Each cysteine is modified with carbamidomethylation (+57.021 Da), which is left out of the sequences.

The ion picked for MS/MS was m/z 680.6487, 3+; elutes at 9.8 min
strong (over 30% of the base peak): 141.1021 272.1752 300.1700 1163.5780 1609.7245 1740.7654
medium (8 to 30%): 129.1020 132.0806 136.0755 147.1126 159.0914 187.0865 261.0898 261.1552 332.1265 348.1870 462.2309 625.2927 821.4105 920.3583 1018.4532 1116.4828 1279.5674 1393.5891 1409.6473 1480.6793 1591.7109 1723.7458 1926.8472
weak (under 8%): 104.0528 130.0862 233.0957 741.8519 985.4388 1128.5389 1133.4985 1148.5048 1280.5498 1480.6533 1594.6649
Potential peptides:
1. LWMEAMDGREPVYNSNK [0.99]
Modified residues: none | Chemical formula: C88H134N24O28S2 | Intensity explained: 73% | Bonds covered: 12 of 16 | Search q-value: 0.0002 | Residues whose order the peaks leave open: M6-D7, G8-E10, P11-V12
Assignments:
* 104.0528 = imm. M
* 129.1020 = y1-18
* 130.0862 = y1-17
* 136.0755 = imm. Y
* 147.1126 = y1
* 159.0914 = imm. W
* 233.0957 = ME-28 internal
* 261.0898 = ME internal
* 261.1552 = y2
* 272.1752 = a2
* 300.1700 = b2
* 332.1265 = MEA internal
* 348.1870 = y3
* 462.2309 = y4
* 625.2927 = y5
* 821.4105 = y7
* 1163.5780 = y10
* 1409.6473 = y12
* 1480.6793 = y13
* 1591.7109 = y14-18
* 1609.7245 = y14
* 1723.7458 = y15-17
* 1740.7654 = y15
* 1926.8472 = y16

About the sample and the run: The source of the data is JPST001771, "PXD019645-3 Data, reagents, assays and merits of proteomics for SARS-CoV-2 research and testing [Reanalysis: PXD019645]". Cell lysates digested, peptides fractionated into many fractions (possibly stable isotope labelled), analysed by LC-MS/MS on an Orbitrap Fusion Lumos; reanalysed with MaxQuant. Proteolytic enzyme: trypsin. Which instrument? Orbitrap Fusion Lumos.